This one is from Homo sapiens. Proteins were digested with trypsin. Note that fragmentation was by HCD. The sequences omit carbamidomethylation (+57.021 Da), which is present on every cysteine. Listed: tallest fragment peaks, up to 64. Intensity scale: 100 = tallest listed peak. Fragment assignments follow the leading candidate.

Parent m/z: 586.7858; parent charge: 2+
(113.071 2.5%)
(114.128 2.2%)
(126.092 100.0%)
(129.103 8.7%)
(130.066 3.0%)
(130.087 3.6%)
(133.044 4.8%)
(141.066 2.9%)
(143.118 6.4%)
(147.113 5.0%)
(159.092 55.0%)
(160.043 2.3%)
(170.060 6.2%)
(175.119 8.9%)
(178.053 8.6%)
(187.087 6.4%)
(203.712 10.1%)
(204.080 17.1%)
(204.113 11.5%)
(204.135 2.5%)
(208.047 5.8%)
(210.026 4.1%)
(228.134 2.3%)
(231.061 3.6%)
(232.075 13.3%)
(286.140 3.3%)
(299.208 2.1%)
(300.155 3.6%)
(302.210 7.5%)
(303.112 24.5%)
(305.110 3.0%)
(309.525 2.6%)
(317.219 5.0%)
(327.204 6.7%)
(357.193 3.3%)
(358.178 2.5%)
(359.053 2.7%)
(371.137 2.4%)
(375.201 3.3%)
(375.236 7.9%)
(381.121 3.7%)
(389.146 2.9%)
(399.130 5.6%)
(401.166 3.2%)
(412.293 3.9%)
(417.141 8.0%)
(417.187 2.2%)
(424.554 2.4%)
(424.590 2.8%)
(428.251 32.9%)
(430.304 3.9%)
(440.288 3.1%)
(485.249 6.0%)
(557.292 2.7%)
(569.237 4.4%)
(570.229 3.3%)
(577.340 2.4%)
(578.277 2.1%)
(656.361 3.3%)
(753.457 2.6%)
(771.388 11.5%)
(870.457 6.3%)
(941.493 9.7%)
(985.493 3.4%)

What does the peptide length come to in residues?
Residue count: 11.

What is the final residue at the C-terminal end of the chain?
Lysine, written K.

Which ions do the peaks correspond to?
129.103 (y1-H2O), 130.087 (y1-NH3), 133.044 (a1), 147.113 (y1), 204.080 (a2), 232.075 (b2), 286.140 (int. AVD), 303.112 (b3), 428.251 (y4), 557.292 (y5), 578.277 (prec-NH3 2+), 656.361 (y6), 771.388 (y7), 870.457 (y8), 941.493 (y9)

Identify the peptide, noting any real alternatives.
CAAVDVEPPSK
Conf.: 99%